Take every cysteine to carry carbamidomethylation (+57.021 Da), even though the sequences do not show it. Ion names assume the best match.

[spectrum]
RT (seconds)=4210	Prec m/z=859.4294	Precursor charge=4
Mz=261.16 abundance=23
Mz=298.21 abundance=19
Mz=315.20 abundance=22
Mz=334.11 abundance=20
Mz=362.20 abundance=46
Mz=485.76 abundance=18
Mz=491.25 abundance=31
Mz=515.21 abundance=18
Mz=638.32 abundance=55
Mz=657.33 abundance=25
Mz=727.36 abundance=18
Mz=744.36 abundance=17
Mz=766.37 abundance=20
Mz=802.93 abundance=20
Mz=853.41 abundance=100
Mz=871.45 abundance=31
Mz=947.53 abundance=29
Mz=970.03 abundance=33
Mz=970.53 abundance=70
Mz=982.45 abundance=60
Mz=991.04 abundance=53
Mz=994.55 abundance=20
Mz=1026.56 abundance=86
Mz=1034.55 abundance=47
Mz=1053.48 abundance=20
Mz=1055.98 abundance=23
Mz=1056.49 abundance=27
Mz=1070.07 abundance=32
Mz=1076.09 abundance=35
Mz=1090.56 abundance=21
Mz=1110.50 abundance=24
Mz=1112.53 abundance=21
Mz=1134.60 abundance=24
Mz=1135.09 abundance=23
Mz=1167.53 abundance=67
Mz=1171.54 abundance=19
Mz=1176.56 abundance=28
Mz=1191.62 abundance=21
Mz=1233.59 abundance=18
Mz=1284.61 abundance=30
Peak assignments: {"261.16": "y2", "362.20": "y3", "485.76": "b9²⁺", "491.25": "y4", "638.32": "y5", "766.37": "y6", "853.41": "y7", "871.45": "b8", "970.03": "b17²⁺", "970.53": "b9", "982.45": "y8", "1034.55": "b18²⁺", "1053.48": "y9", "1055.98": "y19²⁺", "1070.07": "b19²⁺", "1110.50": "y10", "1112.53": "y20²⁺", "1134.60": "b20²⁺", "1167.53": "y11", "1176.56": "y21²⁺", "1191.62": "b22²⁺"}
Best match: EKADLSVQVIQLSERLEEAEGGAESQFETNK (firm, 99%)
Molecular formula: C145H236N40O56; Theoretical neutral mass: 3433.6849 Da; Error: +1.0 ppm; Intensity explained: 61%; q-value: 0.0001; Protein match: Paramyosin (PSYICH_LOCUS13448, A0A9P0GES1); Location: 63-93; Organism: Psylliodes chrysocephalus; Stretches of unproven order: E1-Q8, S13-E17, N30-K31
Further peaks fit a co-eluting peptide: VNSVAWSPDSQLVASGSLDTSIIIWHVEKPAK, charge 4, m/z 859.46; its peaks: y3 315.20, b6 657.33, b7 744.36, y8 994.55, b11 1171.54

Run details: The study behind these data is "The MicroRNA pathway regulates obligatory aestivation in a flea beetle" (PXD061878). The sample originates from Psylliodes chrysocephalus. The sample: material: whole body, adult females (pool of 4). Cleaved with trypsin. Fragmentation by HCD; spectra measured on Q Exactive.